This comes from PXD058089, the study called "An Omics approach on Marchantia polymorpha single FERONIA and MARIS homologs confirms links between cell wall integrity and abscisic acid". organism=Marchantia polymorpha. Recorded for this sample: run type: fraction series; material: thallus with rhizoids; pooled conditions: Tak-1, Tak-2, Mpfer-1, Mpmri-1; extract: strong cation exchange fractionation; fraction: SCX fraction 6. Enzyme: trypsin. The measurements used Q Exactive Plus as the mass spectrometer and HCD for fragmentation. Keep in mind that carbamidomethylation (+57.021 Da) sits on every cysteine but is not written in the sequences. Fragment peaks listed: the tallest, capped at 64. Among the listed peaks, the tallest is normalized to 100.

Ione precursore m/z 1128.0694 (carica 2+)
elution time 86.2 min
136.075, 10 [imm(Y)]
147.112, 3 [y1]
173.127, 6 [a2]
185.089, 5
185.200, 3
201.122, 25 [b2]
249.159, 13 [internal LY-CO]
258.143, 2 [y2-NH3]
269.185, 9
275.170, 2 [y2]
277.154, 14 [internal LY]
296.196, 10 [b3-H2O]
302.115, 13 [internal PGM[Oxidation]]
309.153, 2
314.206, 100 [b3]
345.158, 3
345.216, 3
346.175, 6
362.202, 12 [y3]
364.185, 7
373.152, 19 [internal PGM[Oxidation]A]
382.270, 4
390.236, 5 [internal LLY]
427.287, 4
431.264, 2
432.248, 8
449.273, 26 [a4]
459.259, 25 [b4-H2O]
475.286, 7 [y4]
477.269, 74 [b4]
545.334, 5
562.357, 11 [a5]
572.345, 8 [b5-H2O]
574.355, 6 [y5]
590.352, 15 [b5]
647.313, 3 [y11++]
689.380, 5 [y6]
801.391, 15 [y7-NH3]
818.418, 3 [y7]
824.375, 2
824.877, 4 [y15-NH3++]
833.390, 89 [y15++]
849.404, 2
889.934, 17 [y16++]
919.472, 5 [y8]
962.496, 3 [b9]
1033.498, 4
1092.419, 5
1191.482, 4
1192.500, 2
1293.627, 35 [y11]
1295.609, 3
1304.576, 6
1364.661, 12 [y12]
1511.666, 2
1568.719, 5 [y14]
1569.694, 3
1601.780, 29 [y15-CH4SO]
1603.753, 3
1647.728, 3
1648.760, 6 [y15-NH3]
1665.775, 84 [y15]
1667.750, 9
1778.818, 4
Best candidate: SLLYIPGM[Oxidation]APYNTEDVLSQK (99%)
Molecular formula: C101H159N23O33S; Precursor error: +2.3 ppm; Matched intensity: 86%; Bond coverage: 15 of 19; Observed mass: 2254.124 Da; Stretches of unproven order: S1-L2, G7-M8, P10-N12